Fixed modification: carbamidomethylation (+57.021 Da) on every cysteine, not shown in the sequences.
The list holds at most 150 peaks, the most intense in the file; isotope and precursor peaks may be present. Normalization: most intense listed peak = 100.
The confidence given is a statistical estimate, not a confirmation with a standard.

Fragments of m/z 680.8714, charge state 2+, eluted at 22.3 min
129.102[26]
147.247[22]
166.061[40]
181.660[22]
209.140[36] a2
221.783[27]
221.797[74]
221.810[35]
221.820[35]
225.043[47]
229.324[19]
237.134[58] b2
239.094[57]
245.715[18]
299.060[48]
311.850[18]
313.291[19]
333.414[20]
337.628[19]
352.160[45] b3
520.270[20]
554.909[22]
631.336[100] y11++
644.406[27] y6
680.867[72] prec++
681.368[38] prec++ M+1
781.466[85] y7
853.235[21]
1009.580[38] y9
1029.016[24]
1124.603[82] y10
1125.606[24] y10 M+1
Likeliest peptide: VHDLDHVSAVLR (90%)
Chemical formula: C59H97N19O18
Monoisotopic mass: 1359.7259 Da
Precursor error: +1.7 ppm
Cleavages seen: 5 of 11
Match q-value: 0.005
Measured neutral mass: 1359.728 Da
Residues whose order the peaks leave open: L4-D5, V7-R12

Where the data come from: Proteolytic enzyme: trypsin.